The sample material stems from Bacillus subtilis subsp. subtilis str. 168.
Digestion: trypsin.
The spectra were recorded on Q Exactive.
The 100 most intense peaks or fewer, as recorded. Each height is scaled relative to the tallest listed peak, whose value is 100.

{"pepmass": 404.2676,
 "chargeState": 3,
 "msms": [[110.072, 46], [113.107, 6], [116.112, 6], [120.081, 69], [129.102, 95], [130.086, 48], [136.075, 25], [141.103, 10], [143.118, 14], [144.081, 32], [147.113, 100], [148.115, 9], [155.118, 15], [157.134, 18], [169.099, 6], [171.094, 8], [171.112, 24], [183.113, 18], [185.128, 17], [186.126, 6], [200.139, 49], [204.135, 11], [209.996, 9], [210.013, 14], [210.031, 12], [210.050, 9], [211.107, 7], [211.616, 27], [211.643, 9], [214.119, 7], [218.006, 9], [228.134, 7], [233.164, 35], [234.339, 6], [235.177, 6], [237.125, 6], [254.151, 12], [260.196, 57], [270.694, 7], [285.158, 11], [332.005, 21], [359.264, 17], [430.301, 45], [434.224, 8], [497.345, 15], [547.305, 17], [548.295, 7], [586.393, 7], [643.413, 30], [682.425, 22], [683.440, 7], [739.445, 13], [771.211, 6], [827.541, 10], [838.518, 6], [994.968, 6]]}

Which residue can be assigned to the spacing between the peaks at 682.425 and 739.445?
The separation is 57.020, consistent with glycine (G) at residue mass 57.021.

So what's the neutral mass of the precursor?
Neutral mass = 3 × (m/z − 1.00728) = 1209.781 Da.

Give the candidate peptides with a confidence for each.
AKPLSKGGILVK
Confidence: firm

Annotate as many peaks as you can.
129.102 is y1-18, 130.086 is y1-17, 147.113 is y1, 148.115 is y1 isotope, 183.113 is b2-17, 200.139 is b2, 228.134 is GGI internal, 359.264 is y3, 586.393 is y6, 682.425 is b7, 739.445 is b8

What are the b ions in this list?
b2, b7 and b8.

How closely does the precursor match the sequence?
The calculated m/z is 404.2676, so the error is +0.1 ppm.